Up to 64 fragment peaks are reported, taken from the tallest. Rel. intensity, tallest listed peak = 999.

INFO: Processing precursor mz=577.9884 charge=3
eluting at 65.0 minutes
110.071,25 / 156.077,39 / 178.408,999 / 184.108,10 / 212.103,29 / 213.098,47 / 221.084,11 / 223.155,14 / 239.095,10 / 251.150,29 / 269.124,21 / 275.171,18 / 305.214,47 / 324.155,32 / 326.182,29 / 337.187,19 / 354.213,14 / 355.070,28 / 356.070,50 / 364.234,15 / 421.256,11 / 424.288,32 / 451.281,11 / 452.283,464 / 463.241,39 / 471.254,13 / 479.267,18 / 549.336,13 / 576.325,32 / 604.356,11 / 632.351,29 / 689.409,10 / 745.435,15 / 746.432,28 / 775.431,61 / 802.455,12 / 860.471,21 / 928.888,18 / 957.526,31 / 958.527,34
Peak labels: y1 +H = 156.077; y2 +G = 213.098; y3 +I = 326.182; y4 +H = 463.241; y5 +L = 576.325; y6 +I = 689.409; y7 +G = 746.432; y8 +N = 860.471; y9 +P = 957.526; y9^2 = 479.267; b1 +[TMTpro]-F = 452.283; b2 +P = 549.336; b4 +PE = 775.431; a1 = 424.288; internal-PNG = 269.124; internal-PPE = 324.155; internal-ILH = 364.234; internal-GILH = 421.256; internal-PNGILH = 632.351; imm(H) = 110.071; cleaved tag = 305.214; y9 13C = 958.527
Likeliest peptide: [TMTpro]-FPPEPNGILHIGH
Confidence: 99%
Molecular formula: C75[13C]7H123N19[15N]2O20 | Error: +0.3 ppm | Bonds covered: 11 of 12 | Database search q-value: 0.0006 | Source protein: Glutamine--tRNA ligase (QARS1, P47897) | Species: Homo sapiens | Order not shown by the fragments: P3-E4

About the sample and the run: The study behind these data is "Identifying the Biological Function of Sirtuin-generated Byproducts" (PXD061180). The sample material stems from Homo sapiens. Proteins were subjected to digestion with trypsin. Note that the data were acquired on Orbitrap Fusion Lumos with HCD fragmentation.